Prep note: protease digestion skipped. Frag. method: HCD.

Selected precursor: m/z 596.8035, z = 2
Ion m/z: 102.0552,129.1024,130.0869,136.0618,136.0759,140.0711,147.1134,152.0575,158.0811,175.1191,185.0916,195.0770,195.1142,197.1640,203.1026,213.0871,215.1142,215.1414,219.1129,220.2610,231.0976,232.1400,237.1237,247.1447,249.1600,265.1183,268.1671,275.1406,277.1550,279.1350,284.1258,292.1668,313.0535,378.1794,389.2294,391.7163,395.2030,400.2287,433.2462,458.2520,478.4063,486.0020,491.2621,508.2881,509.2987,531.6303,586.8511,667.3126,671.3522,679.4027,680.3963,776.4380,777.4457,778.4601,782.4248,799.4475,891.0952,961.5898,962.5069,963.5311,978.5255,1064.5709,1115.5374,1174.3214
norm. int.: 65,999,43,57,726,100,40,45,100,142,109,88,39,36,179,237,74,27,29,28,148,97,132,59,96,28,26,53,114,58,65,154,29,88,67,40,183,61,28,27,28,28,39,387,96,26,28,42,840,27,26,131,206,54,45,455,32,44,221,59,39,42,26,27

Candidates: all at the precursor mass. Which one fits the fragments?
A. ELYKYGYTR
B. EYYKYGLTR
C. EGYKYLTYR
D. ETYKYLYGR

Best fit: D
Matched b and y ions per candidate: 1 for A, 1 for B, 1 for C and 9 for D.

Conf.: almost certain
Ion assignments:
102.0552	a1
136.0759	imm. Y
175.1191	y1
203.1026	a2
213.0871	b2-H2O
215.1142	y2-NH3
231.0976	b2
232.1400	y2
237.1237	int(TY-CO)
249.1600	int(YL-CO)
265.1183	int(TY)
277.1550	int(YL)
292.1668	int(YK)
378.1794	y3-NH3
391.7163	y6-NH3++
395.2030	y3
400.2287	y6++
491.2621	y4-NH3
508.2881	y4
667.3126	b5-H2O
671.3522	y5
782.4248	y6-NH3
799.4475	y6
962.5069	y7